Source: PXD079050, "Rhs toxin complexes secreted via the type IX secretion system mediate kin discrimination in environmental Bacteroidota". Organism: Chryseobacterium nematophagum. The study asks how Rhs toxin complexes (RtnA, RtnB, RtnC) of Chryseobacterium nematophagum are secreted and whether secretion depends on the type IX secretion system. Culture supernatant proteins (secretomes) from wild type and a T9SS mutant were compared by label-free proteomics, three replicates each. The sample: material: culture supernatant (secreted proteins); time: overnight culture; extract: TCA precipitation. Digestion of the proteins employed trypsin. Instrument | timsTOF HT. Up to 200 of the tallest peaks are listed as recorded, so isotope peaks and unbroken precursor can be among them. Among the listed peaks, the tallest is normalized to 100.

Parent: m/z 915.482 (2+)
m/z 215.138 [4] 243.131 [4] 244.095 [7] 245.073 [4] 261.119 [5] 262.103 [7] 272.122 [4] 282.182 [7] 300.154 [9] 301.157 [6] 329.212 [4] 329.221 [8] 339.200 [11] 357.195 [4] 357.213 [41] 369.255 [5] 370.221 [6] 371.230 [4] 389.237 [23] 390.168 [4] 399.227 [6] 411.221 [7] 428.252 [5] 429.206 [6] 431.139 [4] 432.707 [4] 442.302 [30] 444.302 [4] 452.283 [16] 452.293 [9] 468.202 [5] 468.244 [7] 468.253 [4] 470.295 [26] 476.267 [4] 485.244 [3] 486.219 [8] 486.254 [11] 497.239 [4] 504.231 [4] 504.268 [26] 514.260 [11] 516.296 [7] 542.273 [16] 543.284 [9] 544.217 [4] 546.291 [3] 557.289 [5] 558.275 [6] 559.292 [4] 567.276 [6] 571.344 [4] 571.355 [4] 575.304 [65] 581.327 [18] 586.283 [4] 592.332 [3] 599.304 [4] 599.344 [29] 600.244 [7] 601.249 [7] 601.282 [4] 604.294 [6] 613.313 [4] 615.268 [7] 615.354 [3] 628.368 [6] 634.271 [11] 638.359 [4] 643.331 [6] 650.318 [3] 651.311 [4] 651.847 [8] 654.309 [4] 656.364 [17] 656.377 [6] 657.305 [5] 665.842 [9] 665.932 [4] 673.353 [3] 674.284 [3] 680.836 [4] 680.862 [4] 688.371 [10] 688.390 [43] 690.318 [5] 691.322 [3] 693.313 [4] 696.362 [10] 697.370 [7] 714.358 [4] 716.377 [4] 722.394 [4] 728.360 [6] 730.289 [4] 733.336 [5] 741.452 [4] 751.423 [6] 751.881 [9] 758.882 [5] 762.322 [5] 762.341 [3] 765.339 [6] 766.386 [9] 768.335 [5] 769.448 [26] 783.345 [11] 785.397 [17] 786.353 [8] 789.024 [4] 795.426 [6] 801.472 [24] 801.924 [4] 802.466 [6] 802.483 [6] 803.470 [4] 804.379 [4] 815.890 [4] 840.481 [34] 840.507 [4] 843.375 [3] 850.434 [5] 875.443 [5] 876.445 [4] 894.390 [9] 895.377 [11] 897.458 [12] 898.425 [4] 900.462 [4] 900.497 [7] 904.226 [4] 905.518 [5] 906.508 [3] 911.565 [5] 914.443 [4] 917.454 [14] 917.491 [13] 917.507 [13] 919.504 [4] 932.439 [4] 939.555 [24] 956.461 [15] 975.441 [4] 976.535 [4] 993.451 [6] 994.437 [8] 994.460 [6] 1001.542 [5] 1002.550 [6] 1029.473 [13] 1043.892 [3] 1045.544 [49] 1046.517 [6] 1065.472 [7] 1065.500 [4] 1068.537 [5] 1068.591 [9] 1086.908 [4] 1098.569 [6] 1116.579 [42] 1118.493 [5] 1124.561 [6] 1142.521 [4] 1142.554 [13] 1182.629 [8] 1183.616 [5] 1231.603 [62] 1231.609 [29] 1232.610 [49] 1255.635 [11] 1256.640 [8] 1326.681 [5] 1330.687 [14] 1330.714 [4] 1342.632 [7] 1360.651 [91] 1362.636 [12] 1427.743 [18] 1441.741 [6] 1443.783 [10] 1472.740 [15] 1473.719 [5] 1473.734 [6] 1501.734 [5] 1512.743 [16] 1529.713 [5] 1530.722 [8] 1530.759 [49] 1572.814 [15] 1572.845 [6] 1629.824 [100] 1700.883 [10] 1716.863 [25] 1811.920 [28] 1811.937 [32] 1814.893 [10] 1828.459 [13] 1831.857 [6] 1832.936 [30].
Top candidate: LSVGIEDAEDLIADLEK
Confidence: 99%
Modified residues: none
Chemical formula: C79H132N18O31
Monoisotopic mass: 1828.9306 Da
Matched intensity: 48%
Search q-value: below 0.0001
Observed mass: 1828.949 Da
Order not shown by the fragments: E9-D10, L15-K17
Explained peaks:
- 282.182: b3-H2O
- 300.154: internal GIE
- 329.221: a4
- 339.200: b4-H2O
- 357.213: b4
- 371.230: y3-H2O
- 389.237: y3
- 399.227: internal VGIE
- 431.139: internal DAED
- 442.302: a5
- 452.283: b5-H2O
- 470.295: b5
- 486.254: y4-H2O
- 504.268: y4
- 557.289: y5-H2O
- 558.275: y5-NH3
- 571.344: a6
- 575.304: y5
- 581.327: b6-H2O
- 599.344: b6
- 680.836: y12(2+)
- 688.390: y6
- 696.362: b7-H2O
- 697.370: b7-H2O iso1
- 714.358: b7
- 728.360: y13-H2O(2+)
- 785.397: b8
- 801.472: y7
- 802.483: y7 iso1
- 1029.473: b10
- 1045.544: y9
- 1098.569: y10-H2O
- 1116.579: y10
- 1124.561: b11-H2O
- 1142.554: b11
- 1231.603: y11
- 1232.610: y11 iso1
- 1255.635: b12
- 1256.640: b12 iso1
- 1326.681: b13
- 1342.632: y12-H2O
- 1360.651: y12
- 1473.719: y13
- 1512.743: y14-H2O
- 1530.759: y14
- 1629.824: y15
- 1716.863: y16